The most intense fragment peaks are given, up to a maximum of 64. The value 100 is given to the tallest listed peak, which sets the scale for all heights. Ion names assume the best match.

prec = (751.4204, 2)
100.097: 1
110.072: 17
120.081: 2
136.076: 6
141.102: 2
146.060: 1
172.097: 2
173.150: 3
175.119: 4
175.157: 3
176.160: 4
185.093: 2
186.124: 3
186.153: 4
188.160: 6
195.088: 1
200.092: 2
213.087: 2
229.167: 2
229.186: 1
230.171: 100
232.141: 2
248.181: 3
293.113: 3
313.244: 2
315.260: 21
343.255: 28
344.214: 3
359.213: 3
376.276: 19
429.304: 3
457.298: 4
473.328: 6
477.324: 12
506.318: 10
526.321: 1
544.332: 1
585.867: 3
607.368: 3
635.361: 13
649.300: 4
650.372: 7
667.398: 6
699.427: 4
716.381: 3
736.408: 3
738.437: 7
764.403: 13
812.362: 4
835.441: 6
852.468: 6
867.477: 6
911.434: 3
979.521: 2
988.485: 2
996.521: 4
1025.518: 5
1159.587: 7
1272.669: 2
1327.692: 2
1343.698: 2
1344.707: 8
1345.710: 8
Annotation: 136.08 Y immonium, 230.17 cleaved tag, 293.11 YE internal, 315.26 a1, 343.26 b1, 376.28 y1, 477.32 y2, 506.32 b2, 607.37 a3, 635.36 b3, 650.37 y3-NH3, 667.40 y3, 736.41 a4, 738.44 y4, 764.40 b4, 835.44 b5, 867.48 y5, 996.52 y6, 1025.52 b6, 1159.59 y7
Ranking: {"(+229.16)-IYEEAW(+3.99)TK(+229.16)": 0.90}
Modified residues: a TMT 6/10/11-plex tag on the N-terminus, oxidation to kynurenine on W6 and a TMT 6/10/11-plex tag on K8; Theoretical neutral mass: 1500.8230 Da; Explained intensity: 67%; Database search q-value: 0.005; Protein's organism: Mus musculus; Observed mass: 1500.826 Da; Order not shown by the fragments: none

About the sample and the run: Taxonomy: Mus musculus. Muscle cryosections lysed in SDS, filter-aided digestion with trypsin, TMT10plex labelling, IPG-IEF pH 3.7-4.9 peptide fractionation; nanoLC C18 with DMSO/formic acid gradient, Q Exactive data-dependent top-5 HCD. Sample details: strain: C57BL/6 background; material: tibialis anterior muscle; health: mixed: healthy and Duchenne muscular dystrophy models; time: 16 weeks of age; multiplexed genotypes: wild type, mdx, mdx52 (3 mice each); fraction: IEF fraction 52. Enzyme: trypsin. Spectra were acquired by HCD fragmentation; the instrument was Q Exactive.